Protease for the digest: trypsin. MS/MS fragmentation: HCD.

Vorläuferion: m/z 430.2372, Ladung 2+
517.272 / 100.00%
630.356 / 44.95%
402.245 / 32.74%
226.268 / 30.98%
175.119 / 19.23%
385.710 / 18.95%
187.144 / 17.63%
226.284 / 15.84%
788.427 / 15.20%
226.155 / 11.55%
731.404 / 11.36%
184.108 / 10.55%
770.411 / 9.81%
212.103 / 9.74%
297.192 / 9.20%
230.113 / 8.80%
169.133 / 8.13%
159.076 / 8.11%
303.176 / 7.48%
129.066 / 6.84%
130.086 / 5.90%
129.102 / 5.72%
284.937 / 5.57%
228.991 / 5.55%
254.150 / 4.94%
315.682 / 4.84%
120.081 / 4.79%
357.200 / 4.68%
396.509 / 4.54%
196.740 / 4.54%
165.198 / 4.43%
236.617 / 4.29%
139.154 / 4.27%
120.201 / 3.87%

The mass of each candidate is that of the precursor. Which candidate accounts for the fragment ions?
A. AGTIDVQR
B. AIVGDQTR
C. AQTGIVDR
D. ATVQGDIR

It is A, AGTIDVQR.

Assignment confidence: confident, 99%
Identified fragments:
  517.272 y4
  630.356 y5
  402.245 y3
  175.119 y1
  385.710 y7-H2O++
  788.427 y7
  731.404 y6
  770.411 y7-H2O
  212.103 b3-H2O
  230.113 b3
  159.076 GT internal
  303.176 y2
  129.066 b2
  315.682 y5++
  357.200 y6-H2O++